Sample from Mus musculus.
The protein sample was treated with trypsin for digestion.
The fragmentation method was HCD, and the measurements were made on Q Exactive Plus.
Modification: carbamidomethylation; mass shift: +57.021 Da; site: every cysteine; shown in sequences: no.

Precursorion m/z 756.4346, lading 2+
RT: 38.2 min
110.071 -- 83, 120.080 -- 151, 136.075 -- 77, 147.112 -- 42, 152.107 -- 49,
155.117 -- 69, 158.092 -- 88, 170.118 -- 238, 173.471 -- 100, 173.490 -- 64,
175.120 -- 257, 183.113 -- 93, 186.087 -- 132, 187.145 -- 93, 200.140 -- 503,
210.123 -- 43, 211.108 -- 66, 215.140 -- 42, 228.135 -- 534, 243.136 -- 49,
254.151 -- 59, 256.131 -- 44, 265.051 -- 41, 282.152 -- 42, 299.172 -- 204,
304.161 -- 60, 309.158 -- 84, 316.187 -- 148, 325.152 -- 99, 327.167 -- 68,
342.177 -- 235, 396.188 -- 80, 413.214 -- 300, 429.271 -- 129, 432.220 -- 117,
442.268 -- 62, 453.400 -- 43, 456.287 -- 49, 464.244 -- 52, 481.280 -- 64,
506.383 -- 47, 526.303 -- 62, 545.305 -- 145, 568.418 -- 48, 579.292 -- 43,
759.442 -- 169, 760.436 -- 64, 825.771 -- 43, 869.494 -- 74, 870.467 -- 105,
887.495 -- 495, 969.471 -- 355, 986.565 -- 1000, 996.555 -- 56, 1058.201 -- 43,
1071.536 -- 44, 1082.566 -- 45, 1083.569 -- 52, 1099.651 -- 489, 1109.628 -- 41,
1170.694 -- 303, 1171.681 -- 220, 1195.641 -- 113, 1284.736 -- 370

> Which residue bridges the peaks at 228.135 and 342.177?
The spacing comes out at 114.042. That corresponds to asparagine (N), residue mass 114.043.

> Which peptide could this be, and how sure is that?
NLNAIVQK[hydroxyisobutyryl]LQER, probable, 90%

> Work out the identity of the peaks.
158.092 -> y1-NH3; 175.120 -> y1; 186.087 -> internal NA; 200.140 -> a2; 210.123 -> b2-H2O; 211.108 -> b2-NH3; 228.135 -> b2; 299.172 -> internal LNA; 304.161 -> y2; 325.152 -> b3-NH3; 342.177 -> b3; 396.188 -> b4-NH3; 413.214 -> b4; 432.220 -> y3; 442.268 -> internal VQK[hydroxyisobutyryl]; 526.303 -> b5; 545.305 -> y4; 759.442 -> y5; 869.494 -> y6-H2O; 870.467 -> y6-NH3; 887.495 -> y6; 986.565 -> y7; 1099.651 -> y8; 1170.694 -> y9; 1284.736 -> y10

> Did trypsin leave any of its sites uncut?
Missed cleavages: none.